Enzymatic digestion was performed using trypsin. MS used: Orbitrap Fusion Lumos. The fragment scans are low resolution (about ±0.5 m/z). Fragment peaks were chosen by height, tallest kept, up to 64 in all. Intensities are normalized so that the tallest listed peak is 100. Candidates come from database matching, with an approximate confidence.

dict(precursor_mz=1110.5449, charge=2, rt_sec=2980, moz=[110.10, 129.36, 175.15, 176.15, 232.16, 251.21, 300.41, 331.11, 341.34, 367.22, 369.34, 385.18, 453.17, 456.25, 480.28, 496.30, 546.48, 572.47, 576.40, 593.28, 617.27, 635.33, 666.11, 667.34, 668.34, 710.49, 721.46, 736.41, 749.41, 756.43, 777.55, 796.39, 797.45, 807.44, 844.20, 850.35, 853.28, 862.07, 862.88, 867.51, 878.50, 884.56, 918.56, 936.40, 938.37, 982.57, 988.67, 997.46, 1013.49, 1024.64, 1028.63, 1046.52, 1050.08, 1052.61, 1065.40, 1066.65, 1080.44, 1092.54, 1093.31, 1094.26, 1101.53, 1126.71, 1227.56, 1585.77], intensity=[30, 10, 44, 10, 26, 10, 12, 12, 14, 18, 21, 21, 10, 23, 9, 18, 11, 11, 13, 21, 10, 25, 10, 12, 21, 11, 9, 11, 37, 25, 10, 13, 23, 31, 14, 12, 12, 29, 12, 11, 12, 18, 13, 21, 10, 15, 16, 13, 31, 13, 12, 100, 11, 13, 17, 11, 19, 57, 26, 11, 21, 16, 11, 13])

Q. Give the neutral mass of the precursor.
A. The neutral mass is 2219.075 Da, from (m/z − 1.00728) × 2.

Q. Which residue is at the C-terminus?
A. Arginine (R).

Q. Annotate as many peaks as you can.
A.
y1 175.15
y2 232.16
y3 369.34
y4 456.25
y5 593.28
y6 756.43
y7 884.56
y8 1013.49
y9 1126.71
y10 1227.56
y12++ 736.41
y13 1585.77
y14++ 862.07
y15++ 918.56
y17++ 997.46
b4 385.18
b6 635.33
b7 749.41
b8 878.50
y7-NH3 867.51
y17-H2O++ 988.67
b4-H2O 367.22
b5-H2O 480.28
a7 721.46
precursor-H2O++ 1101.53
Imm-H 110.10

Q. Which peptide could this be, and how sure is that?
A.
1) LLTGIHNEDTIEQYHSHGR - 0.99

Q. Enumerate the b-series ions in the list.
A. b4, b6, b7 and b8.

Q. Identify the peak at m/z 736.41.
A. That peak, m/z 736.41, is y12++: the last 12 residues (EDTIEQYHSHGR), charge 2+.